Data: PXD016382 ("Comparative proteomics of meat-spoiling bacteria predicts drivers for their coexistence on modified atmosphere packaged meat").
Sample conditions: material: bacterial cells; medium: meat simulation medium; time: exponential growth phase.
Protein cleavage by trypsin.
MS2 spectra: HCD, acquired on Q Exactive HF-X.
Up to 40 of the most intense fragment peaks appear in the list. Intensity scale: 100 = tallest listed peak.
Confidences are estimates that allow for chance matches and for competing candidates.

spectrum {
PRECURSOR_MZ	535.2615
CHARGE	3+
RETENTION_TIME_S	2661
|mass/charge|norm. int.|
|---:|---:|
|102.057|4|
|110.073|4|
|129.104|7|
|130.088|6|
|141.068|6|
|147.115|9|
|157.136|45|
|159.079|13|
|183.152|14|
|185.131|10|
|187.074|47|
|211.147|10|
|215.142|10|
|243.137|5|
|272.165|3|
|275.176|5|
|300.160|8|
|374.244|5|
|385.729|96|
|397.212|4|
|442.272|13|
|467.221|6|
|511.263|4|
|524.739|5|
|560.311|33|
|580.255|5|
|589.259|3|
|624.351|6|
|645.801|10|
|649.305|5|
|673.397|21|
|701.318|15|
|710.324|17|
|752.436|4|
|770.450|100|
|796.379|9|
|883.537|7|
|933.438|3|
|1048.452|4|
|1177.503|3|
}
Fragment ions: [(157.136, "a2"), (710.324, "y12(2+)"), (701.318, "y12-18(2+)"), (645.801, "y11(2+)"), (185.131, "b2"), (147.115, "y1"), (796.379, "y7"), (129.104, "y1-18"), (467.221, "y8(2+)"), (130.088, "y1-17"), (275.176, "y3"), (649.305, "y6"), (580.255, "y10-18(2+)"), (524.739, "y9(2+)"), (102.057, "imm(E)"), (110.073, "imm(H)"), (933.438, "y8"), (589.259, "y10(2+)"), (1177.503, "y10")]
Sequence: AIELEDHFENMGAK, probability 99%
Modifications: none
Elemental formula: C69H106N18O24S
Explained intensity: 29%
Cleavages seen: 9 of 13
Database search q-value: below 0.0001
Looks chimeric with: GELPLGENLK (2+, m/z 535.30): b2 187.074, b3 300.160, y3 374.244, b4 397.212, y5 560.311, y6 673.397, y7 770.450, y8 883.537